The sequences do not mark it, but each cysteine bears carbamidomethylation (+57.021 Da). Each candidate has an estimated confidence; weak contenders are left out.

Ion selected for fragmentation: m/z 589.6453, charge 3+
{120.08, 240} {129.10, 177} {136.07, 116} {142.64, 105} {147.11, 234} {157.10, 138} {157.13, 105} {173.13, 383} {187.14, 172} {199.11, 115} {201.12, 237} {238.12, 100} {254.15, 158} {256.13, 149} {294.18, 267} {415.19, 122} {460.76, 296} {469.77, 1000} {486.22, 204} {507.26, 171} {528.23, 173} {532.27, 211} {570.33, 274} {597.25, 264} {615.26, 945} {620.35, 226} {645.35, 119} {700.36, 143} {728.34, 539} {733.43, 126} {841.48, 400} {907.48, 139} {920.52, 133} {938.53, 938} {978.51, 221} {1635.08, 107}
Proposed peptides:
1. SPTEAEITPGTIYIFK [almost certain]
Modifications: none
Chemical formula: C82H127N17O26
Calculated mass: 1765.9138 Da
Intensity explained: 73%
Bond coverage: 8 of 15
Protein: Protein simr-1 (simr-1, O01477)
Residues: 136-151
Order not shown by the fragments: S1-A5, G10-I12, Y13-I14
Fragment assignments: {"147.11": "y1+", "294.18": "y2+", "570.33": "y4+", "841.48": "y7+", "938.53": "y8+", "469.77": "y8++", "486.22": "b5+", "615.26": "b6+", "728.34": "b7+", "129.10": "y1-H2O+", "920.52": "y8-H2O+", "460.76": "y8-H2O++", "597.25": "b6-H2O+", "157.10": "a2+", "199.11": "int(PT)", "238.12": "int(TPG-H2O)", "256.13": "int(TPG)", "528.23": "int(PTEAE)", "532.27": "int(PGTIY)", "120.08": "immonium F", "136.07": "immonium Y"}

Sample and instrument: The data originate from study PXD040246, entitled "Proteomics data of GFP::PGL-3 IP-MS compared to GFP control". Organism of origin: Caenorhabditis elegans. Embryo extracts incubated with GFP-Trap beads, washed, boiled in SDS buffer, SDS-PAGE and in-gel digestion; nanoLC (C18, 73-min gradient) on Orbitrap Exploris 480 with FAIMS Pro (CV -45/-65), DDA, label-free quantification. Proteins were cut into peptides with trypsin. Precursors were fragmented using HCD; instrument: Orbitrap Exploris 480.